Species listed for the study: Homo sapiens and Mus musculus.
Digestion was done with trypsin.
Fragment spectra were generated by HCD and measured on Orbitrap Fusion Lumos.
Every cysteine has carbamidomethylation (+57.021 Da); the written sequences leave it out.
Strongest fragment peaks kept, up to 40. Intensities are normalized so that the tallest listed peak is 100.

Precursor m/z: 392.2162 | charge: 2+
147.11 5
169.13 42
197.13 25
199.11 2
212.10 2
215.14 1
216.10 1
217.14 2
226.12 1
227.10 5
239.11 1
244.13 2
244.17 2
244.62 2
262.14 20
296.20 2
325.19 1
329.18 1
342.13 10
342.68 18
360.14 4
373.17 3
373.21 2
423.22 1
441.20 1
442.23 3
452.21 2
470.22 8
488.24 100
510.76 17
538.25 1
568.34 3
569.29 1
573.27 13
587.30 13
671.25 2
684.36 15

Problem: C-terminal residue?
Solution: That is lysine (K).

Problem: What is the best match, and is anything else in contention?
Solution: VPVPEDK [0.99]

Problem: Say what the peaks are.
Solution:
147.11,y1
169.13,a2
197.13,b2
199.11,internal PE-28
227.10,internal PE
244.13,y2-18
244.62,y4^2
262.14,y2
296.20,b3
342.13,internal PED
342.68,y6^2
373.17,y3-18
423.22,internal PVPE
441.20,internal VPED
470.22,y4-18
488.24,y4
538.25,internal PVPED
569.29,y5-18
587.30,y5
684.36,y6

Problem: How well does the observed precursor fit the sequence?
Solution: Calculated m/z: 392.2160; error: +0.5 ppm.